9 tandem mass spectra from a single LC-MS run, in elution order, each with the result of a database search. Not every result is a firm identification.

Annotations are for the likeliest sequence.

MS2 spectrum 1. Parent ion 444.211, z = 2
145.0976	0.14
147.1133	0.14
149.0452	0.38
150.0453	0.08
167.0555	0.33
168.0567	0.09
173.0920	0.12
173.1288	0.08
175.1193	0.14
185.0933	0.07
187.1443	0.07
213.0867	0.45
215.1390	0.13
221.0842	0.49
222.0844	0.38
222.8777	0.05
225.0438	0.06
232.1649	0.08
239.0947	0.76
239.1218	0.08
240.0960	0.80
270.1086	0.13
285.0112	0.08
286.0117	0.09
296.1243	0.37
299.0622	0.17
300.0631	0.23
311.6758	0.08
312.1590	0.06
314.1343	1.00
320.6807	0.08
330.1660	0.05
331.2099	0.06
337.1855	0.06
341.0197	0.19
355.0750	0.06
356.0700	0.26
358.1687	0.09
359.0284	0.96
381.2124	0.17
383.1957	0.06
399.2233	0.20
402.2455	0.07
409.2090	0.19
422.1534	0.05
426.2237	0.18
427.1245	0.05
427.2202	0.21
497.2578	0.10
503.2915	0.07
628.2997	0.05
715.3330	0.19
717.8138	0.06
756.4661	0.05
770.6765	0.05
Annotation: [(145.0976, "a2"), (173.0920, "b2"), (175.1193, "y1"), (358.1687, "y6(2+)"), (426.2237, "y3"), (497.2578, "y4"), (628.2997, "y5"), (715.3330, "y6")]
Matches:
1. TASMAHNR [likely, 75%]

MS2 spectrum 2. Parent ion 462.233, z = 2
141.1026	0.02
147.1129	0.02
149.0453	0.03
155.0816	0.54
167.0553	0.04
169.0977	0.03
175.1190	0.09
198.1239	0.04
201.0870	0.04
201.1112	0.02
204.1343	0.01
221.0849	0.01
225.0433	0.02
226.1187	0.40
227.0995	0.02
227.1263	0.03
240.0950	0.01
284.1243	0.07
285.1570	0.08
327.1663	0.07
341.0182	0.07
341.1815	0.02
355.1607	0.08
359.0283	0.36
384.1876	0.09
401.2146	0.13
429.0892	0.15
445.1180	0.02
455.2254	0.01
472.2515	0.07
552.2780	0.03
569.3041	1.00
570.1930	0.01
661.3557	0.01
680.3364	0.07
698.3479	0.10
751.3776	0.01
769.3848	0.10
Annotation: [(141.1026, "internal PA-CO"), (155.0816, "b2"), (169.0977, "internal PA"), (175.1190, "y1"), (198.1239, "a3"), (201.0870, "internal AE"), (226.1187, "b3"), (285.1570, "y5(2+)"), (327.1663, "a4"), (355.1607, "b4"), (384.1876, "y3-NH3"), (401.2146, "y3"), (455.2254, "y4-NH3"), (472.2515, "y4"), (552.2780, "y5-NH3"), (569.3041, "y5"), (680.3364, "y6-H2O"), (698.3479, "y6"), (751.3776, "y7-H2O"), (769.3848, "y7")]
Matches:
1. [+26.0157]-AGAEPAPER [very likely, 90%]
Modified residues: an acetaldehyde adduct on the N-terminus | Residues whose order the peaks leave open: A1-G2, P7-E8

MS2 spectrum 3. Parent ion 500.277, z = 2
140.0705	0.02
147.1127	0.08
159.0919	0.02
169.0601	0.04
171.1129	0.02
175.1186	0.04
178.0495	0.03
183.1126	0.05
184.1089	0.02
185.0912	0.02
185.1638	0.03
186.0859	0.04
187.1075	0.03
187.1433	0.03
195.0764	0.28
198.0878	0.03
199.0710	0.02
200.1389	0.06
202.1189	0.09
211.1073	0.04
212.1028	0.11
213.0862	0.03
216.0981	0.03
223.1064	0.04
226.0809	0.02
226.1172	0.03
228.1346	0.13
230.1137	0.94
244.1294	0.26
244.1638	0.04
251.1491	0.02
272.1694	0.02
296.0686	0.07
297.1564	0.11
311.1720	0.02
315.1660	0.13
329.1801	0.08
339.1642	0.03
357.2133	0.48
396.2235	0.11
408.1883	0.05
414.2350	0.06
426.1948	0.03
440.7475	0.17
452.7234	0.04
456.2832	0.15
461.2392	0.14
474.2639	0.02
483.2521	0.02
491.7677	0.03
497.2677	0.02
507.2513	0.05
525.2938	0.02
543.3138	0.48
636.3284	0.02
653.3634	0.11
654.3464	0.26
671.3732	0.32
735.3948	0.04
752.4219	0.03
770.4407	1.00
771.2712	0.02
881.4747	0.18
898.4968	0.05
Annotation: [(147.1127, "y1"), (183.1126, "internal ID[-18.0106]-CO"), (187.1075, "internal SV"), (198.0878, "internal QS-H2O"), (200.1389, "internal QV-CO"), (202.1189, "a2"), (211.1073, "internal ID[-18.0106]"), (212.1028, "b2-H2O"), (213.0862, "b2-NH3"), (216.0981, "internal QS"), (226.1172, "y2-H2O"), (228.1346, "internal QV"), (230.1137, "b2"), (244.1294, "y2"), (297.1564, "internal VQS-H2O"), (311.1720, "b3-H2O"), (315.1660, "internal VQS"), (329.1801, "b3"), (357.2133, "y3"), (414.2350, "internal VQSV"), (440.7475, "y8-H2O(2+)"), (456.2832, "y4"), (491.7677, "precursor-NH3(2+)"), (543.3138, "y5"), (653.3634, "y6-H2O"), (654.3464, "y6-NH3"), (671.3732, "y6"), (770.4407, "y7"), (881.4747, "y8-NH3"), (898.4968, "y8")]
Matches:
1. TQVQSVID[-18.0106]K [very likely, 90%]
Modified residues: dehydration on D8 | Molecular formula: C43H74N12O15 | Residues whose order the peaks leave open: none

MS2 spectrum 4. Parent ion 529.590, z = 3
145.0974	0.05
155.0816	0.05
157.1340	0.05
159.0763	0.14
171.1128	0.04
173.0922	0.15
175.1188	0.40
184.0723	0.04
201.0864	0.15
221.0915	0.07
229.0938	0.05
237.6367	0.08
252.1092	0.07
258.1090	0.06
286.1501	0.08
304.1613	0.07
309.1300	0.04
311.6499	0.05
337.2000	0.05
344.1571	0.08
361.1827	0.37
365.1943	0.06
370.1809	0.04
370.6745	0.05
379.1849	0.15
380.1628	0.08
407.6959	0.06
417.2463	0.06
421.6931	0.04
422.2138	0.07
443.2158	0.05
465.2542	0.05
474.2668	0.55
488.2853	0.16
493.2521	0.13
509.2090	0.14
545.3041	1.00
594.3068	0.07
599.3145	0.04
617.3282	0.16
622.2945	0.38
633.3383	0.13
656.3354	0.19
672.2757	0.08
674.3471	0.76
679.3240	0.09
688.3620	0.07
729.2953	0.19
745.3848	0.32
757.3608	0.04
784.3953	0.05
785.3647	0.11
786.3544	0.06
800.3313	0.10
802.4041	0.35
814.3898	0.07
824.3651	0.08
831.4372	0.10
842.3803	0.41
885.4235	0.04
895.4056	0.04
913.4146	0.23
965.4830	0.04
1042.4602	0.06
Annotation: [(171.1128, "b2"), (173.0922, "internal AE-CO"), (175.1188, "y1"), (201.0864, "internal AE"), (221.0915, "internal YG"), (237.6367, "y3(2+)"), (252.1092, "internal GGH"), (258.1090, "internal GAE"), (309.1300, "internal GGHG"), (311.6499, "b7(2+)"), (337.2000, "a4"), (344.1571, "y2-NH3"), (361.1827, "y2"), (365.1943, "b4"), (421.6931, "b9(2+)"), (422.2138, "b5"), (465.2542, "a6"), (474.2668, "y3"), (493.2521, "b6"), (545.3041, "y4"), (622.2945, "b7"), (656.3354, "y5-H2O"), (674.3471, "y5"), (745.3848, "y6"), (757.3608, "a8"), (784.3953, "y7-H2O"), (785.3647, "b8"), (802.4041, "y7"), (814.3898, "a9"), (824.3651, "b9-H2O"), (842.3803, "b9"), (885.4235, "a10"), (895.4056, "b10-H2O"), (913.4146, "b10"), (1042.4602, "b11")]
Matches:
1. IGGHGAEYGAEALE[+57.0215]R [likely, 75%]

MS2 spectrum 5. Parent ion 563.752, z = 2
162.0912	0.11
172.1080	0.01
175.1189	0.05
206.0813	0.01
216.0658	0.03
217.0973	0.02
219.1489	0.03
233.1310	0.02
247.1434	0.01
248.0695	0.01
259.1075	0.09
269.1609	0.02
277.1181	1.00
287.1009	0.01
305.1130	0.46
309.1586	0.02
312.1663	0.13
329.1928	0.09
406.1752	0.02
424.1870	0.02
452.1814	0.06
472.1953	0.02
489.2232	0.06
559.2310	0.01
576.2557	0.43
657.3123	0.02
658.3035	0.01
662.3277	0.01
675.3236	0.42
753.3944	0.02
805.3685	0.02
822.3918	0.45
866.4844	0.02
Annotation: [(175.1189, "y1"), (219.1489, "internal FV-CO"), (247.1434, "internal FV"), (248.0695, "internal SC[+57.0215]"), (277.1181, "a2"), (287.1009, "b2-H2O"), (305.1130, "b2"), (312.1663, "y3-NH3"), (329.1928, "y3"), (424.1870, "a3"), (452.1814, "b3"), (472.1953, "y4-NH3"), (489.2232, "y4"), (559.2310, "y5-NH3"), (576.2557, "y5"), (657.3123, "y6-H2O"), (658.3035, "y6-NH3"), (675.3236, "y6"), (805.3685, "y7-NH3"), (822.3918, "y7")]
Matches:
1. [+26.0157]-DYFVSC[+57.0215]PGR [very likely, 85%]
Modified residues: an acetaldehyde adduct on the N-terminus and carbamidomethylation on C6 | Residues whose order the peaks leave open: D1-Y2, P7-G8

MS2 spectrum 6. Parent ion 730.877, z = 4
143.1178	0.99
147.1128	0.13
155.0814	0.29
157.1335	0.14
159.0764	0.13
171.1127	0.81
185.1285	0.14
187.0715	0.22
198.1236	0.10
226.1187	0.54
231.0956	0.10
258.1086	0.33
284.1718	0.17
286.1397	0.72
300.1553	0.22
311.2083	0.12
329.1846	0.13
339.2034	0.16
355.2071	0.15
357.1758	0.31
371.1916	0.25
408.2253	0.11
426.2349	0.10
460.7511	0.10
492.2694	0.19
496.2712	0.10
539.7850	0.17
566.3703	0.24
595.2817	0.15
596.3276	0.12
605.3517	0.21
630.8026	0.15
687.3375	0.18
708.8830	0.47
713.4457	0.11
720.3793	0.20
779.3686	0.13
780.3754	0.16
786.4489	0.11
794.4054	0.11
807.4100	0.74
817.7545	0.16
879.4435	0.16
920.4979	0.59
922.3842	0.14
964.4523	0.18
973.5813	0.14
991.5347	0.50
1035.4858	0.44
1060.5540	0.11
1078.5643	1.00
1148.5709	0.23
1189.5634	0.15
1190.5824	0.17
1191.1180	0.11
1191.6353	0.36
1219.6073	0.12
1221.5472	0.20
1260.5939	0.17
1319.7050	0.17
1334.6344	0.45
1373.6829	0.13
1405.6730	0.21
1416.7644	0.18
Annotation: [(143.1178, "a2"), (147.1128, "y1"), (155.0814, "internal PG"), (157.1335, "internal AL-CO"), (159.0764, "internal SA"), (171.1127, "b2"), (185.1285, "internal AL"), (187.0715, "internal AD"), (226.1187, "internal PGA"), (258.1086, "internal ADA"), (284.1718, "y2"), (286.1397, "b3"), (300.1553, "internal DAL"), (329.1846, "a4"), (339.2034, "internal LPGA"), (355.2071, "y3"), (357.1758, "b4"), (371.1916, "internal ADAL"), (426.2349, "internal PGALS"), (460.7511, "y8(2+)"), (492.2694, "y4"), (496.2712, "y9(2+)"), (539.7850, "y10(2+)"), (596.3276, "y11(2+)"), (605.3517, "y5"), (708.8830, "y14(2+)"), (720.3793, "y6"), (807.4100, "y7"), (817.7545, "y24(3+)"), (920.4979, "y8"), (991.5347, "y9"), (1060.5540, "y10-H2O"), (1078.5643, "y10"), (1319.7050, "y13"), (1416.7644, "y14")]
Matches:
1. VADALANAAGH[+57.0215]LDDLPGALSALSDLHAHK [toss-up, 55%]
2. VADALANAAGHLDD[+57.0215]LPGALSALSDLHAHK [long shot, 10%]
Too few site-determining ions to place the modification firmly.

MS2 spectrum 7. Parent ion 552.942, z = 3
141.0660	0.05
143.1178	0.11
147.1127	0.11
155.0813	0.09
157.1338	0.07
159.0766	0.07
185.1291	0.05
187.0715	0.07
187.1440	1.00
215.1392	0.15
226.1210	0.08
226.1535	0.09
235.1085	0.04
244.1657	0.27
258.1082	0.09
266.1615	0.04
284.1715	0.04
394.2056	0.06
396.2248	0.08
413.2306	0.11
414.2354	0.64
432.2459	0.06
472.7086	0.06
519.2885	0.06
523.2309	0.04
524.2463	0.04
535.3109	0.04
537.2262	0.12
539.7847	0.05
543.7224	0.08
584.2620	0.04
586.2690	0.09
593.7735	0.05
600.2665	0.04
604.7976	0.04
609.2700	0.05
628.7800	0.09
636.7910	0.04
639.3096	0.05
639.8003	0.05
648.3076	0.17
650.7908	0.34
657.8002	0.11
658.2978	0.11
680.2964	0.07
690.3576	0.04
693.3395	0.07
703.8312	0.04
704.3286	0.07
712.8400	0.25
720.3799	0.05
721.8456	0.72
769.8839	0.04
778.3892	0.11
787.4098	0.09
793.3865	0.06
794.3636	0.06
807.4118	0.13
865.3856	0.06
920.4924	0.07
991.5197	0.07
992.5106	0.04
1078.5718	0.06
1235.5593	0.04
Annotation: [(147.1127, "y1"), (187.1440, "a2"), (215.1392, "b2"), (226.1535, "y2-H2O"), (235.1085, "internal FS"), (244.1657, "y2"), (604.7976, "y10(2+)"), (639.3096, "y11-H2O(2+)"), (639.8003, "y11-NH3(2+)"), (648.3076, "y11(2+)"), (712.8400, "y12-H2O(2+)"), (721.8456, "y12(2+)"), (778.3892, "y13(2+)")]
Matches:
1. TLFSSQIEELNLPK + a calcium ion in place of two protons (+37.947 Da) (site open) [toss-up, 40%]

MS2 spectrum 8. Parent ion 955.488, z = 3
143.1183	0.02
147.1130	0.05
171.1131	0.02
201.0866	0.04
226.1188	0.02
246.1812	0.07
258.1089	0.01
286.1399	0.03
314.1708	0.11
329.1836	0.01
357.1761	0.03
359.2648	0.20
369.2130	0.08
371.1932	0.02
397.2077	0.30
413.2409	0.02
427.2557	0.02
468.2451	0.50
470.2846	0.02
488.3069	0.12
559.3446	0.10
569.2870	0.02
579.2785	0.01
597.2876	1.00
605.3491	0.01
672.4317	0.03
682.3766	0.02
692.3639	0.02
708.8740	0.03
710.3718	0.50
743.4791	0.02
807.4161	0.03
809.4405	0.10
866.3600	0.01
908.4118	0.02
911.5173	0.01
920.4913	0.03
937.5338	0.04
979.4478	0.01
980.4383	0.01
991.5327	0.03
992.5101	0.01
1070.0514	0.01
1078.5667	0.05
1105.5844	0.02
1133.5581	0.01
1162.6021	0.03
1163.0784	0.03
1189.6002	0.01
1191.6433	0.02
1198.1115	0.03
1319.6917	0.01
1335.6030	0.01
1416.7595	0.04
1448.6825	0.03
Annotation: [(143.1183, "a2"), (147.1130, "y1"), (171.1131, "b2"), (286.1399, "b3"), (329.1836, "a4"), (357.1761, "b4"), (605.3491, "y5"), (708.8740, "y14(2+)"), (807.4161, "y7"), (920.4913, "y8"), (991.5327, "y9"), (1078.5667, "y10"), (1105.5844, "b12"), (1162.6021, "y23(2+)"), (1189.6002, "y24-NH3(2+)"), (1191.6433, "y11"), (1198.1115, "y24(2+)"), (1319.6917, "y13"), (1335.6030, "b14"), (1416.7595, "y14"), (1448.6825, "b15")]
Matches:
1. VADALAS[+27.9949]AAGHLDDLPGALSALSDLHAHK [long shot, 35%]

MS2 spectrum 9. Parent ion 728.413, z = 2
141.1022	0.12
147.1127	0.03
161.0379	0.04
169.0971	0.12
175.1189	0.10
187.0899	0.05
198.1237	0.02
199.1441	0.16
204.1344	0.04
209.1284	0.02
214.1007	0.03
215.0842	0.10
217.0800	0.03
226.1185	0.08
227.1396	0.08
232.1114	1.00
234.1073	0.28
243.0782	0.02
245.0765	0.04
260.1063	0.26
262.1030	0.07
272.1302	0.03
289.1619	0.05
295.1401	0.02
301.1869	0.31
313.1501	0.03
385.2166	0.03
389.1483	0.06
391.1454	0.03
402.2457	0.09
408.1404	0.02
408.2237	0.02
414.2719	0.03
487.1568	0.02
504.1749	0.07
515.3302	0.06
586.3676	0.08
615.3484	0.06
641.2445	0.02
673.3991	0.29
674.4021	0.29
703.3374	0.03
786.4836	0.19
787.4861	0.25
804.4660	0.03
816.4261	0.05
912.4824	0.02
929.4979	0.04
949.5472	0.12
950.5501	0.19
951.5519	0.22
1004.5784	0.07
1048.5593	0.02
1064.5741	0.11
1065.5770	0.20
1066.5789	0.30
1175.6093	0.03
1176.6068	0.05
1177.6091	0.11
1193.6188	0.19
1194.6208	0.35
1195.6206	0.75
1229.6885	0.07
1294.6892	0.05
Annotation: [(147.1127, "y1"), (199.1441, "a2"), (204.1344, "y2"), (209.1284, "b2-H2O"), (227.1396, "b2"), (301.1869, "y3"), (414.2719, "y4"), (615.3484, "y11(2+)"), (804.4660, "y7"), (1004.5784, "y9"), (1229.6885, "y11")]
Matches:
1. [+26.0157]-LSPQSIYNLLPGK [toss-up, 40%]

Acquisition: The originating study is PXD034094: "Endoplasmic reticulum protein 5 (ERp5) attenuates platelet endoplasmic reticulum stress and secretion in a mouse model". Taxon: Mus musculus. Sample conditions: genotype: wild type; material: platelet releasate; treatment: thrombin 0.5 U/ml; time: 5 min; sex: male. Protease: trypsin. The mass spectrometer used was Q Exactive HF, with HCD as the fragmentation method.